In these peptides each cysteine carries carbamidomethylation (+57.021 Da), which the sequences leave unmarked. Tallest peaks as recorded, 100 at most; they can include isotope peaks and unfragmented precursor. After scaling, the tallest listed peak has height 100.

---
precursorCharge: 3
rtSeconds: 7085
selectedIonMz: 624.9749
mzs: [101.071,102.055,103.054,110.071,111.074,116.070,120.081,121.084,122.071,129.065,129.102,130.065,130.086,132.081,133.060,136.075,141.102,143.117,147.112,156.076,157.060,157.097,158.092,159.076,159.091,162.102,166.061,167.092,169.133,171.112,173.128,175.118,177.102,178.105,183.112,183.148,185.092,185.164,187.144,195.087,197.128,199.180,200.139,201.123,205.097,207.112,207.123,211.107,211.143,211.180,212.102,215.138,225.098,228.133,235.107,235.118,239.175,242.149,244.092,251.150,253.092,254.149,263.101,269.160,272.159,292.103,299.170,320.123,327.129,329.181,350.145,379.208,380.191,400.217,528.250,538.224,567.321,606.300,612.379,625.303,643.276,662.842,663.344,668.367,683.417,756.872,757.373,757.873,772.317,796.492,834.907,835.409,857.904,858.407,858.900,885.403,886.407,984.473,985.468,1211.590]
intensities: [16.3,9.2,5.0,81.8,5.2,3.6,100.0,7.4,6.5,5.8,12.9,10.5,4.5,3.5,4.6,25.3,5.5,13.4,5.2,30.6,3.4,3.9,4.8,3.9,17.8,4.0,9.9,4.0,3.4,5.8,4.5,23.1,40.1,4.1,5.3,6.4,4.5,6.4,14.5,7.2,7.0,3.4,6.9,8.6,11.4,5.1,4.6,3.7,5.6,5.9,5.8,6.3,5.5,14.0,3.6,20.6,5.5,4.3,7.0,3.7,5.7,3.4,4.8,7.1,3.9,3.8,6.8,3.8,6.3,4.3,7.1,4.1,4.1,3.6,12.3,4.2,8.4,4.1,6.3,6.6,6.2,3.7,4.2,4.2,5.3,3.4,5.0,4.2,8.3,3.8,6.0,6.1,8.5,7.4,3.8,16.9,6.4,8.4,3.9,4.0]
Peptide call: GFDQTINLVLEDSHER
Probability: 0.99
Precursor mass error: +0.8 ppm
Source protein: U6 snRNA-associated Sm-like protein LSm8 (bma-lsm-8, A0A0H5S1I3)
Taxon: Brugia malayi
Neutral mass: 1871.903 Da
Order not fixed by the main ion series: G1-F2, Q4-T5, N7-L8, S13-E15
Interpreted peaks: 120.081 is immonium F | 110.071 is immonium H | 177.102 is a2 | 175.118 is y1 | 885.403 is y7 | 101.071 is immonium Q | 528.250 is y4 | 205.097 is b2 | 102.055 is immonium E | 984.473 is y8 | 772.317 is y6 | 121.084 is immonium F isotope | 886.407 is y7 isotope | 643.276 is y5 | 835.409 is y14 2+ isotope | 834.907 is y14 2+ | 111.074 is immonium H isotope | 158.092 is y1-NH3 | 329.181 is internal-TIN | 663.344 is y11 2+ isotope | 178.105 is a2 isotope | 606.300 is y10 2+ | 1211.590 is y10 | 985.468 is y8 isotope | 320.123 is b3 | 662.842 is y11 2+

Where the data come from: The analysed material came from Brugia malayi. Recorded for this sample: material: microfilariae; time: microfilariae; treatment: PNGase F deglycosylation in 18O water; extract: total tryptic peptides (no enrichment). The digest was prepared with trypsin. Measured on Q Exactive (HCD).